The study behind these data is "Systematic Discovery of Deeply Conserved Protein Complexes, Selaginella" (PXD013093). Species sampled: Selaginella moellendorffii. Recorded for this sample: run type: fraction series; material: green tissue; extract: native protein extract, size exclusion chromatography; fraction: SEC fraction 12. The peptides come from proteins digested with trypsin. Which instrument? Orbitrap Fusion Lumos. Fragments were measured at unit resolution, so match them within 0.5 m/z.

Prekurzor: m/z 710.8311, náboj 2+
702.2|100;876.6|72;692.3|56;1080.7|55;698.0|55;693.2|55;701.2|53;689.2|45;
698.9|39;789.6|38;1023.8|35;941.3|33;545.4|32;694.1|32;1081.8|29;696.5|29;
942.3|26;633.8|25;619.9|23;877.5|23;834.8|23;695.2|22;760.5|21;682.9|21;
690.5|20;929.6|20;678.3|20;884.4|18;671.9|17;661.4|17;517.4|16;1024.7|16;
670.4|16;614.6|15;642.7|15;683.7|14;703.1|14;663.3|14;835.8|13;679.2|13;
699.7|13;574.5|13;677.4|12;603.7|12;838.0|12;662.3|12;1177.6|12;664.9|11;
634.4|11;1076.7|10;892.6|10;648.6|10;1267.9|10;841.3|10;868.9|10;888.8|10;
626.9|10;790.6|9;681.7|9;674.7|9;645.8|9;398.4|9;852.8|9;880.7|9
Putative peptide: GPWGFSGANSDTPK (98%)
Modified residues: none | Calculated monoisotopic mass: 1419.6419 Da | Bond coverage: 7 of 13 | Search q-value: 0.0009 | Stretches of unproven order: G1-W3, G7-A8, N9-D11, P13-K14
Identified fragments: 661.4: y6, 789.6: y8, 876.6: y9, 1023.8: y10, 1080.7: y11, 398.4: b4, 545.4: b5, 760.5: b8, 1076.7: b11, 1177.6: b12, 517.4: a5, 702.2: p-H2O²⁺, 790.6: y8 isotope, 877.5: y9 isotope, 1024.7: y10 isotope, 1081.8: y11 isotope